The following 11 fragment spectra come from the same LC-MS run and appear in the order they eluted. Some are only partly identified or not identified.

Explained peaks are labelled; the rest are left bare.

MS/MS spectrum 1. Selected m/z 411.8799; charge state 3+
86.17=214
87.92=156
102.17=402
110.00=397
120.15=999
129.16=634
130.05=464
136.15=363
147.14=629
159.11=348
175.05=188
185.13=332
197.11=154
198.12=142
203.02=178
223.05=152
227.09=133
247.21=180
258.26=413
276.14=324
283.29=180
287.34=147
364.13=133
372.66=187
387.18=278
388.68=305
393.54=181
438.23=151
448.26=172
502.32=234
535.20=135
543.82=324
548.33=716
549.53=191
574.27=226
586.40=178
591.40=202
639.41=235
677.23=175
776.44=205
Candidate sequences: not identified

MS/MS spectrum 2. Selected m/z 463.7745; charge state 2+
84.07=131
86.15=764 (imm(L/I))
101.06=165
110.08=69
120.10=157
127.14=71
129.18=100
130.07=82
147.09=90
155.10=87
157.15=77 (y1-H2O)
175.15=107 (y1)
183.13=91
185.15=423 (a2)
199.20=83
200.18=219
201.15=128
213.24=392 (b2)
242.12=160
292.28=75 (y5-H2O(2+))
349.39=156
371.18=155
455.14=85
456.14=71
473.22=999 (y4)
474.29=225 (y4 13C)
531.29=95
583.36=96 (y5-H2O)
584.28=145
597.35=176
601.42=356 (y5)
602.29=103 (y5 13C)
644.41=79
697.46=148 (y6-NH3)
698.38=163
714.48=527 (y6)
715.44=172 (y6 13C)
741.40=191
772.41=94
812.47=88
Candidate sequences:
  VLIQPSNR (confidence 0.90)
Modified residues: none
Molecular formula: C40H71N13O12
Precursor error: -0.1 ppm

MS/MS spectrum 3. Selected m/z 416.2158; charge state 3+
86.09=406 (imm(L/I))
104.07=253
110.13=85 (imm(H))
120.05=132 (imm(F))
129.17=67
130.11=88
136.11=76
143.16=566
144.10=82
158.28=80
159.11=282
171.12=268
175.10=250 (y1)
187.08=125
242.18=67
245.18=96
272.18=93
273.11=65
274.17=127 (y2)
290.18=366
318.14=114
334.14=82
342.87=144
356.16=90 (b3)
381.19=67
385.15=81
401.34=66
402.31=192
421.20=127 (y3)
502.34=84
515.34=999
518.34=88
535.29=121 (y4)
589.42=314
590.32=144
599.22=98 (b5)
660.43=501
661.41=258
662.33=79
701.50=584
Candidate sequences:
  AFHQDLNFVR (confidence 0.99)
Modified residues: none
Molecular formula: C57H83N17O15
Precursor error: +0.1 ppm

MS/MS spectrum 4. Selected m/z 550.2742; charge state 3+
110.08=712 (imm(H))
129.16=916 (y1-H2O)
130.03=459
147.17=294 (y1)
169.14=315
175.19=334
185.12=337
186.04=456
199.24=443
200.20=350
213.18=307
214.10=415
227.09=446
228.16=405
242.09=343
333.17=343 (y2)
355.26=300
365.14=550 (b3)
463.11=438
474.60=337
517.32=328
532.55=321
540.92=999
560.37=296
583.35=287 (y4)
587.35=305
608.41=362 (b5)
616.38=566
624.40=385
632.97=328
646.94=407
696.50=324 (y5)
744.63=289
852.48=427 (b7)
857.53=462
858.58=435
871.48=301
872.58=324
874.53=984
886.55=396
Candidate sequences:
  HNIQDEDTIHIWK (confidence 0.95)
Modified residues: none
Molecular formula: C73H109N21O23
Precursor error: +0.2 ppm

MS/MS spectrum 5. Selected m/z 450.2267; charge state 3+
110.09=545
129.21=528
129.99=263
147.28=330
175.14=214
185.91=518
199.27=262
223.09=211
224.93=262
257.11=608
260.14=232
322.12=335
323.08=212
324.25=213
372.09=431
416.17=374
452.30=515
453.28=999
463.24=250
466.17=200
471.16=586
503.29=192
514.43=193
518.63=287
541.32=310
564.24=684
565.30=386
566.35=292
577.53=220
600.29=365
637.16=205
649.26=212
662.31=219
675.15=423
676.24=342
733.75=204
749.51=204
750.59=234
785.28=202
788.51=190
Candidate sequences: no peptide assigned

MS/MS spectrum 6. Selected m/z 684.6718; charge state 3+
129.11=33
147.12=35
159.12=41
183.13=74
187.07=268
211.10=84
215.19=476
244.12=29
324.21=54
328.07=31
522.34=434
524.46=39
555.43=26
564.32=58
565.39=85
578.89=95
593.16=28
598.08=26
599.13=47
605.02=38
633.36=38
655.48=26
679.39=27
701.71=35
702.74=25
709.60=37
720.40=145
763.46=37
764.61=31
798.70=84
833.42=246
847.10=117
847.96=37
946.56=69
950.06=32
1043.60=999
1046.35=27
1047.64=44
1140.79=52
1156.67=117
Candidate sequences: not identified

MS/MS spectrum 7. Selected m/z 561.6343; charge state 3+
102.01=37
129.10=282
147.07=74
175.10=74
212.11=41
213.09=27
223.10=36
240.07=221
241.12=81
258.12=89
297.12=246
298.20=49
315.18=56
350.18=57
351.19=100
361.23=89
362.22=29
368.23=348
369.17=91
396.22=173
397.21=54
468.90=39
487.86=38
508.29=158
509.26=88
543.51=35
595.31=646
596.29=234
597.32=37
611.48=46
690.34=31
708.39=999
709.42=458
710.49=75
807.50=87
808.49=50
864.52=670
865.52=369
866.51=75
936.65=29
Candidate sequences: no peptide assigned

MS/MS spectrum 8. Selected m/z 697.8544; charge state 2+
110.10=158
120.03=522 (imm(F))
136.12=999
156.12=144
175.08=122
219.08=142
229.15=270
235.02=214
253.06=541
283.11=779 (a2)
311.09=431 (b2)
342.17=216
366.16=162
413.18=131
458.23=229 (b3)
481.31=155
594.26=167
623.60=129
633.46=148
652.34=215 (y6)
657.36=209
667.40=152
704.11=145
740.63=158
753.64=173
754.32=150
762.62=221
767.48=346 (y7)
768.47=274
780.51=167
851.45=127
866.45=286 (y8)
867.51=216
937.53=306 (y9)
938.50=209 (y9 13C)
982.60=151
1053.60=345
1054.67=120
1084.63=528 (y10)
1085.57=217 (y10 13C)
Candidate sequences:
  YFFAVDTAYVAK (confidence 0.85)
Modified residues: none
Molecular formula: C69H95N13O18
Precursor error: +1.8 ppm

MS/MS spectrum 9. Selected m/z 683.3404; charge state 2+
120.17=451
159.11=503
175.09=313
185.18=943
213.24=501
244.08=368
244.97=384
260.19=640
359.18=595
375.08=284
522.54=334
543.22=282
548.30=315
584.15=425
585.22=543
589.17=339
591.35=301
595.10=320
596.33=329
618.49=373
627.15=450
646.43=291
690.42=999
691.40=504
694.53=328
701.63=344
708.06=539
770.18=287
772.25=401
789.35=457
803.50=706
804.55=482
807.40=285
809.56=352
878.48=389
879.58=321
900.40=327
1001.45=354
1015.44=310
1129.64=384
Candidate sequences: none found

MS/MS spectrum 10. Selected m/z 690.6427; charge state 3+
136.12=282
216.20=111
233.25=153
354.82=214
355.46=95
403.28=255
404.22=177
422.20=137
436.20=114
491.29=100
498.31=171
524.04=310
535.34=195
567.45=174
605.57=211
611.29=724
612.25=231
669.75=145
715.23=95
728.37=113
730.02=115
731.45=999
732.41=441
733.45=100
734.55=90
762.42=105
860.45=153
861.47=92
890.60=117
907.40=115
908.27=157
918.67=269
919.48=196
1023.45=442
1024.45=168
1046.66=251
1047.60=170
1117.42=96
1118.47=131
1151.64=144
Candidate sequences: no confident match

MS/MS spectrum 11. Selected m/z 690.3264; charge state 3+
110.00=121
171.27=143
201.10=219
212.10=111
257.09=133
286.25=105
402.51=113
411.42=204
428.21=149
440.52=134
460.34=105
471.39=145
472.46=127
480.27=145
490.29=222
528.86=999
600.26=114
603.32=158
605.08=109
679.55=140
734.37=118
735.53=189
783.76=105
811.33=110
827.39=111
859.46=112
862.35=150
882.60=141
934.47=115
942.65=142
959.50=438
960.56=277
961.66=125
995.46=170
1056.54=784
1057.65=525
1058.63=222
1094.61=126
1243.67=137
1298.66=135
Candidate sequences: no peptide assigned

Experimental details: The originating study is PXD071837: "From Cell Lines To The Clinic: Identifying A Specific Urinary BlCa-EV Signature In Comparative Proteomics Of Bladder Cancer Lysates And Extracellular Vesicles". Organism(s): Homo sapiens. Protease used: trypsin. Instrument: Orbitrap Eclipse, HCD. Fragment tolerance: 0.5 m/z.